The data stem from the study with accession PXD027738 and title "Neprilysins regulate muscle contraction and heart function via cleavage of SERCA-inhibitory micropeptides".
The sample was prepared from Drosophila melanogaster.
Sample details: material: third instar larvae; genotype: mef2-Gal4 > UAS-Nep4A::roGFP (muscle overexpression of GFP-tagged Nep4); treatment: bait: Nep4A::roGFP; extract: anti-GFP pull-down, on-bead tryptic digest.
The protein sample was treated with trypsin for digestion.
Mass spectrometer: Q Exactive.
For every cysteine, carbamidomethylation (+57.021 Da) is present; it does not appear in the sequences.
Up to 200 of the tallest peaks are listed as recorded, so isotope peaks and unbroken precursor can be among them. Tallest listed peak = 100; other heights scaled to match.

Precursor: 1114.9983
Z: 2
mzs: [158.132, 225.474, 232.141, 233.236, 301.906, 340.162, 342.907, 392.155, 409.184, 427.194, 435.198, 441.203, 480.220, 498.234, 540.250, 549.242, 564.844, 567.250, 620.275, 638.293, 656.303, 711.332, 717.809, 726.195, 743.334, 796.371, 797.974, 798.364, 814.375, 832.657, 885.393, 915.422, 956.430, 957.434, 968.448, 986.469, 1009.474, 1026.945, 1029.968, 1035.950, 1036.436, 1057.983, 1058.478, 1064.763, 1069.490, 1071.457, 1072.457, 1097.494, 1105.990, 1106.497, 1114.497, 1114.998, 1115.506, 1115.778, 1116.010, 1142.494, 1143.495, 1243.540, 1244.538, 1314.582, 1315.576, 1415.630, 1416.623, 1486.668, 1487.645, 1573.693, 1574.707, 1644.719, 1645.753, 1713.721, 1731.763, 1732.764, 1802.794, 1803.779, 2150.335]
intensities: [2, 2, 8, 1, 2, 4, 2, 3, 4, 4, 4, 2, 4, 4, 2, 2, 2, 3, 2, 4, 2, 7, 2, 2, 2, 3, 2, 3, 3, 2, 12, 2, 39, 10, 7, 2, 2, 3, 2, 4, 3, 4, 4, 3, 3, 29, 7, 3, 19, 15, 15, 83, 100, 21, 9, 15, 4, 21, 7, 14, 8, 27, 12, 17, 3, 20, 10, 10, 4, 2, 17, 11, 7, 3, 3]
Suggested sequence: GGGPASASASATATAN[Deamidated]ASSGGGGGGHGR (firm)
Mods: deamidation on N16
Elemental formula: C85H137N33O38
Precursor mass error: +0.8 ppm
Intensity explained: 85%
Protein match: GEO11429p1 (Dmel\CG17107, Q9VKS2)
Location: 67-94
Organism: Drosophila melanogaster
Ion assignments:
ion	m/z
precursor^2 isotope	1115.51
precursor^2	1115.00
y(12)	956.43
y(13)	1071.46
y(17)	1415.63
y(15)	1243.54
y(19)	1573.69
precursor-H2O^2	1105.99
y(21)	1731.76
y(18)	1486.67
y(14)	1142.49
precursor-H2O^2 isotope	1106.50
y(16)	1314.58
y(11)	885.39
y(17) isotope	1416.62
y(21) isotope	1732.76
y(19) isotope	1574.71
y(20)	1644.72
y(12) isotope	957.43
precursor^2 2nd isotope	1116.01
y(16) isotope	1315.58
y(2)	232.14
y(15) isotope	1244.54
y(13) isotope	1072.46
b(13)-H2O	968.45
y(22)	1802.79
y(9)	711.33
b(9)-H2O	638.29
b(7)-H2O	480.22
y(26)^2 isotope	1058.48
y(26)^2	1057.98
y(14) isotope	1143.50
b(5)	340.16
b(7)	498.23
b(6)-H2O	409.18
b(6)	427.19
b(14)-H2O	1069.49
b(11)	814.38
b(11)-H2O	796.37
b(8)-H2O	567.25
y(10)	798.36
b(10)	743.33
b(13)	986.47
b(9)	656.30
b(12)	915.42